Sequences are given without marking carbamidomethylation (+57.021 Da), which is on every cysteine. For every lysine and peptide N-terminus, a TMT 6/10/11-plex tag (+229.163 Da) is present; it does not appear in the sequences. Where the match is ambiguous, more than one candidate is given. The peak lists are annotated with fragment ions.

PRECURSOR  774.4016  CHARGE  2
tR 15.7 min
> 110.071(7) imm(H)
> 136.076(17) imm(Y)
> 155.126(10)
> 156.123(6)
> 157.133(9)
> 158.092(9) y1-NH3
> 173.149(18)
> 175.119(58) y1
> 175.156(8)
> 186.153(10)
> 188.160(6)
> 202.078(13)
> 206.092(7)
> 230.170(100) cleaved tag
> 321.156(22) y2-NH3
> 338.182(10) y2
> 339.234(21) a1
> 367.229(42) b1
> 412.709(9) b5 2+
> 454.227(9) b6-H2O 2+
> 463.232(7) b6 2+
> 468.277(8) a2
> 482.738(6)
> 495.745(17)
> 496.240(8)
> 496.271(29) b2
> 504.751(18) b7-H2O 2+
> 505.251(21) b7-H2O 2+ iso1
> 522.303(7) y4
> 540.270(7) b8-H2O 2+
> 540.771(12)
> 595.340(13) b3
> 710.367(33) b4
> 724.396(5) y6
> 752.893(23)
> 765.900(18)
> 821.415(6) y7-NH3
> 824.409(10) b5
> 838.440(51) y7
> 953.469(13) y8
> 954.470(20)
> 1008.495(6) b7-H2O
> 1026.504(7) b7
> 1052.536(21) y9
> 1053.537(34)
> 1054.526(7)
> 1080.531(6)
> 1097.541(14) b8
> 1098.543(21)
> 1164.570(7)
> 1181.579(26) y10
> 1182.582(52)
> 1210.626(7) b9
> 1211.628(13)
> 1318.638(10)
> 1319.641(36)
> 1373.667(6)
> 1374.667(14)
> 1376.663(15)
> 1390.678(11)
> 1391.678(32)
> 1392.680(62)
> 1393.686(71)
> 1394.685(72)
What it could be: {"HEVDNTTAIYR": "near certain, 99%"}
Modifications: only the fixed ones | Elemental formula: C64[13C]4H107N18[15N]O22 | Theoretical neutral mass: 1546.7943 Da | Backbone bonds with an ion: 10 of 10

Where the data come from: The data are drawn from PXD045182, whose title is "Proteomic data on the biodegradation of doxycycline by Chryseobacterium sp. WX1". Taxonomy: Chryseobacterium sp. P567. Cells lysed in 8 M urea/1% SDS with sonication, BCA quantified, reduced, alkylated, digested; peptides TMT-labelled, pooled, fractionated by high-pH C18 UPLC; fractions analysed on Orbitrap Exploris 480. Proteolytic enzyme: trypsin. The measurements used Orbitrap Exploris 480 as the mass spectrometer and HCD for fragmentation.